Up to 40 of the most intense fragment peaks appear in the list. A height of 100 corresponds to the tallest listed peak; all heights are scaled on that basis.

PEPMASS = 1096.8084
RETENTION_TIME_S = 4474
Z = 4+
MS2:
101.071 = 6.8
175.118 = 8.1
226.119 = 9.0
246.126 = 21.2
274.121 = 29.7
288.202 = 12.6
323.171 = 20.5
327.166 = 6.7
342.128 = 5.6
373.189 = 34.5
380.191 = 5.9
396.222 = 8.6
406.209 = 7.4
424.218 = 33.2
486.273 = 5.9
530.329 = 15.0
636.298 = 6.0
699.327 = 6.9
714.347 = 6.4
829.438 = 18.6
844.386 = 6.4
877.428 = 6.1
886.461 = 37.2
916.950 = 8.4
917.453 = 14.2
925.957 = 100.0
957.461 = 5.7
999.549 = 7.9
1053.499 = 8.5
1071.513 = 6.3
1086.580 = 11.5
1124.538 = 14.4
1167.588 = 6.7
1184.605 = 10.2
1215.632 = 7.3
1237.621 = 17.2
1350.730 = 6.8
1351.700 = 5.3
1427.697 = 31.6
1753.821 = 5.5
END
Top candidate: C(cam)LVIDDQLNILPISSHVATMEALPPQTPDESLGPSDLELR 90%
PTMs: carbamidomethylation on C1 | Formula: C190H311N49O65S2 | Theoretical neutral mass: 4383.1978 Da | Error: +1.5 ppm | Matched intensity: 86% | Organism: Homo sapiens | Observed mass: 4383.204 Da | Stretches of unproven order: C1-L2, D5-Q7, L11-L23, P25-T27, P28-D29, P34-D36, L37-E38
Ion assignments: 101.07 (immonium Q); 175.12 (y1+); 226.12 (internal-PQ); 246.13 (a2+); 274.12 (b2+); 288.20 (y2+); 323.17 (internal-PPQ); 327.17 (internal-PQT); 342.13 (internal-PDE); 373.19 (b3+); 424.22 (internal-PPQT); 486.27 (b4+); 530.33 (y4+); 636.30 (internal-PPQTPD); 714.35 (y13++); 829.44 (y7+); 844.39 (b7+); 877.43 (y16++); 886.46 (y8+); 916.95 (y17-H2O++); 917.45 (y17-NH3++); 925.96 (y17++); 957.46 (b8+); 999.55 (y9+); 1053.50 (b9-H2O+); 1071.51 (b9+); 1086.58 (y10+); 1184.61 (b10+); 1215.63 (y11+); 1427.70 (y13+)

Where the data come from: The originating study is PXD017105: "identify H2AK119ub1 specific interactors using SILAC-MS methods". Taxonomy: Homo sapiens. Sample conditions: strain: HEK293T; material: nuclear extract pull-down; extract: mononucleosome pull-down, in-gel digest; bait: H2AK119ub1 mononucleosome and unmodified H2A mononucleosome mixed. enzyme=trypsin. For these measurements the instrument was Q Exactive and fragmentation was done by HCD.